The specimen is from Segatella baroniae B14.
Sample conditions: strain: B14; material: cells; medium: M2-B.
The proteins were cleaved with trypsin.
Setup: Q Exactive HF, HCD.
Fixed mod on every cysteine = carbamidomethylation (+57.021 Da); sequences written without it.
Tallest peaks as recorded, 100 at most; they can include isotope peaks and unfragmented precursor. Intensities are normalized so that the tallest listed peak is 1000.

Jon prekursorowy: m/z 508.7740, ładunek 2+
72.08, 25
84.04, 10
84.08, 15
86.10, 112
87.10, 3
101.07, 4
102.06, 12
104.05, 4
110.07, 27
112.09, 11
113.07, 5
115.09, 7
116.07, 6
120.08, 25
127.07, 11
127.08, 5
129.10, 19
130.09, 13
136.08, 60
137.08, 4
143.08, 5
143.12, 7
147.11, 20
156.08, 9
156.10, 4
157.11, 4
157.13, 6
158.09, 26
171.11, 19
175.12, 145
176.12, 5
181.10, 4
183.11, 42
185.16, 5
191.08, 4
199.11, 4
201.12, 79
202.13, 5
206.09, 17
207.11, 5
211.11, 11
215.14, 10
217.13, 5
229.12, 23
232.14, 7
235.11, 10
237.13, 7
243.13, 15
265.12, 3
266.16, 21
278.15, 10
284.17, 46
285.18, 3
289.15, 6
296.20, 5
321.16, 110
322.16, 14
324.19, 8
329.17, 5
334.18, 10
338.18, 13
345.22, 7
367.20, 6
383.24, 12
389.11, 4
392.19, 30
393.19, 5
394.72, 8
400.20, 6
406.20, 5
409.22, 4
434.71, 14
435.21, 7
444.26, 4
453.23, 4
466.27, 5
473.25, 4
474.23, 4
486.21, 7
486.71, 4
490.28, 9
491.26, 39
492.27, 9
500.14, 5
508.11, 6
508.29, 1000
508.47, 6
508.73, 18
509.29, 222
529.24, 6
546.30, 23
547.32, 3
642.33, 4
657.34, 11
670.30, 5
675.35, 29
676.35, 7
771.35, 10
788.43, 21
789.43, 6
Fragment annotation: 147.11 is y1, 284.17 is y2, 383.24 is y3, 546.30 is y4, 675.35 is y5, 788.43 is y6, 394.72 is y6^2, 444.26 is y7^2, 229.12 is b2, 129.10 is y1-H2O, 130.09 is y1-NH3, 266.16 is y2-H2O, 657.34 is y5-H2O, 329.17 is y5-H2O^2, 211.11 is b2-H2O, 324.19 is b3-H2O, 453.23 is b4-H2O, 102.06 is a1, 201.12 is a2, 400.20 is int(YVH), 406.20 is int(IEY), 529.24 is int(EYVH), 72.08 is imm(V), 84.04 is imm(E-H2O), 84.08 is imm(K-NH3), 86.10 is imm(L/I), 110.07 is imm(H), 136.08 is imm(Y), 87.10 is imm(L/I) 13C, 137.08 is imm(Y) 13C, 202.13 is a2 13C, 285.18 is y2 13C, 676.35 is y5 13C, 789.43 is y6 13C
Proposed sequence: EVIEYVHK, probability 99%
Chemical formula: C47H73N11O14 | Calculated mass: 1015.5338 Da | Precursor error: -0.4 ppm | Source protein: Putative phosphate-binding protein (PBR_1106, D8E016) | Taxon: Segatella baroniae | Order not shown by the fragments: none